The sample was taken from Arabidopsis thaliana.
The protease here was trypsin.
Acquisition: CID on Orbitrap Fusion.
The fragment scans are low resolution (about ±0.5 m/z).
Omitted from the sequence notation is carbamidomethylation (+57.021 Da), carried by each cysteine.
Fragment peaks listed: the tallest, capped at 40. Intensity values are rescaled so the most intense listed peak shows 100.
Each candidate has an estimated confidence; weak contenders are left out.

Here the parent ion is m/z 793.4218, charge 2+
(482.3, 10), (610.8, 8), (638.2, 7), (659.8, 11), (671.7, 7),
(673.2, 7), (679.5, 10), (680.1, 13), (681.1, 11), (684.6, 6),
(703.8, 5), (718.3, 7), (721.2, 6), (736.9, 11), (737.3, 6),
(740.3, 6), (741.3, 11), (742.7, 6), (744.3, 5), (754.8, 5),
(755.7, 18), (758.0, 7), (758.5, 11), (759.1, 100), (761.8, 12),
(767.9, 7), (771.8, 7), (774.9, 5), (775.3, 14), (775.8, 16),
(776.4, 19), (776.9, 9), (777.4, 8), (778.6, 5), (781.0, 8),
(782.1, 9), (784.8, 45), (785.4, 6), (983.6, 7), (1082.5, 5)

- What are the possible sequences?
  IINYVEDEKHGIR
Probability: 99%
Alternative assignments: none found

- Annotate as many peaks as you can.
  y4 = 482.3; y12++ = 736.9; p-H2O++ = 784.8; y8 = 983.6; y9 = 1082.5

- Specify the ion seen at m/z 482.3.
  The peak at m/z 482.3 comes from y4, that is, the last 4 residues (HGIR), charge 1+.

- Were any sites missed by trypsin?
  1 skipped, after K9.